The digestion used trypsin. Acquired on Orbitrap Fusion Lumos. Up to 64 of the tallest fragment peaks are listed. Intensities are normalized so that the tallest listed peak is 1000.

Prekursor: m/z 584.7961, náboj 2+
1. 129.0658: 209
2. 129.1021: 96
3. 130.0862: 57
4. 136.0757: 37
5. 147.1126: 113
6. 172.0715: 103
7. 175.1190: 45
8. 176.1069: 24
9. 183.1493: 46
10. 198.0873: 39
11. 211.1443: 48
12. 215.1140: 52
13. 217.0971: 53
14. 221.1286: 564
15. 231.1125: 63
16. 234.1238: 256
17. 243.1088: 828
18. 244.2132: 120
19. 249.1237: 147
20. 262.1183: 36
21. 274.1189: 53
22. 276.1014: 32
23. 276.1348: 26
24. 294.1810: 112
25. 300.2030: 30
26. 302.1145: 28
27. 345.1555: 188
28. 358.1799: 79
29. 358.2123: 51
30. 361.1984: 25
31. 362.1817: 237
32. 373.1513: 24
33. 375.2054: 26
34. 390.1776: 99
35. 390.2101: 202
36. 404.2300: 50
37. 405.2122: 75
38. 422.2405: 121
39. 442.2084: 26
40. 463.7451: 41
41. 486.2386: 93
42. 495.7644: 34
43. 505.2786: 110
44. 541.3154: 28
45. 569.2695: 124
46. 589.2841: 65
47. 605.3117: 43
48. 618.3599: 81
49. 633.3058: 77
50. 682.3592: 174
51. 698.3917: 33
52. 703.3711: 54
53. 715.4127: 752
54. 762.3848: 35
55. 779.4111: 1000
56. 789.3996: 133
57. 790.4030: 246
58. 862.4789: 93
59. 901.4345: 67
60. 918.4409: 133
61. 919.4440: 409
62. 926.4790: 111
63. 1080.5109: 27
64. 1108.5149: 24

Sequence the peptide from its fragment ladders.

Precursor record: m/z 584.7961 | charge 2+ | neutral mass 1167.578 Da.

The y ions, taken from the C-terminus, build up from water plus a proton (19.018):
y1 147.1126: +128.0948 = K
y2 294.1810: +147.0684 = F
y3 422.2405: +128.0595 = Q
y4 569.2695: +147.0290 = M(+15.99)
y5 682.3592: +113.0897 = L/I
y6 779.4111: +97.0519 = P
y7 926.4790: +147.0679 = F
From the last y ion to the whole peptide (MH+): 242.11 = a gap that may be N + Q (this step gives no order)

b series from the N-terminal end, starting value H+ (1.007):
b? 129.0658: +128.0585 = a gap that may be Q, or A + G (this step gives no order)
b? 243.1088: +114.0430 = N
b? 390.1776: +147.0688 = F

Result: <128.0585>NFPLM(+15.99)QFK, incomplete where a mass is shown. L = Leu or Ile.

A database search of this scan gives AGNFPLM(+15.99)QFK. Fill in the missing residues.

128.0585 Da is AG, whose residues add up to 128.059.
Its calculated mass is 1167.575 Da, and the precursor gives 1167.578.

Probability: 99%
Assigned peaks: 779.4111: y6, 243.1088: b3, 715.4127: y6-CH4SO, 234.1238: internal-NF-CO, 362.1817: a4, 129.0658: b2, 390.2101: y6^2, 682.3592: y5, 569.2695: y4, 422.2405: y3, 147.1126: y1, 294.1810: y2, 926.4790: y7, 505.2786: y4-CH4SO, 172.0715: internal-GN, 390.1776: b4, 129.1021: y1-H2O, 862.4789: y7-CH4SO, 486.2386: internal-PLM(+15.99)Q, 618.3599: y5-CH4SO, 358.1799: internal-PLM(+15.99), 633.3058: internal-PLM(+15.99)QF, 405.2122: y3-NH3, 130.0862: y1-NH3, 215.1140: a3, 358.2123: y6-CH4SO^2, 404.2300: y3-H2O, 211.1443: internal-PL, 183.1493: internal-PL-CO, 463.7451: y7^2, 262.1183: internal-NF, 762.3848: y6-NH3, 276.1014: internal-M(+15.99)Q, 1080.5109: y9-NH3, 276.1348: internal-QF, 373.1513: b4-NH3